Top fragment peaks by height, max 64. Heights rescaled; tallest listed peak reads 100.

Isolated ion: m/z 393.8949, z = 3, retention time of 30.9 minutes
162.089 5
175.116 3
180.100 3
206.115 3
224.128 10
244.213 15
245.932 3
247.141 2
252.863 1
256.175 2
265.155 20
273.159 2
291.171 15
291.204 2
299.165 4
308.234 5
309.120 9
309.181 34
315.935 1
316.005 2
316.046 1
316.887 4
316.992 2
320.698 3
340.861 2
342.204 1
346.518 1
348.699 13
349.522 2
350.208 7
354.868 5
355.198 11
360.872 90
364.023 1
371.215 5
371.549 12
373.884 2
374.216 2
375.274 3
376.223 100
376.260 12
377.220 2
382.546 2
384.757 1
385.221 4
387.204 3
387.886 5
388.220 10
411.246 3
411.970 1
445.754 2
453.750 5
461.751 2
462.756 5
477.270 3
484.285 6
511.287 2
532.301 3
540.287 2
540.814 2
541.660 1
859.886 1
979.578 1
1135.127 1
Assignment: VRLDREHRV (probable, 90%)
Modifications: none
Molecular formula: C49H86N20O14
Error: -0.3 ppm
Cleavages seen: 6 of 8
Fragment matches:
360.87	y8+++
348.70	y5++
388.22	parent-NH3+++
484.29	b4
387.89	parent-H2O+++
453.75	b7++
462.76	y7++
385.22	b6++
320.70	b5++
532.30	y8-NH3++
411.25	y3
540.81	y8++
256.18	b2
540.29	y4

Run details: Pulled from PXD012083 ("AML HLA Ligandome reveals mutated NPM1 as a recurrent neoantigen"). The sample material stems from Homo sapiens. Sample details: material: peripheral blood mononuclear cells; clinical group: acute myeloid leukemia; extract: HLA-bound peptides (immunoprecipitation). Proteolytic digestion was not part of the sample preparation. Fragmentation by CID.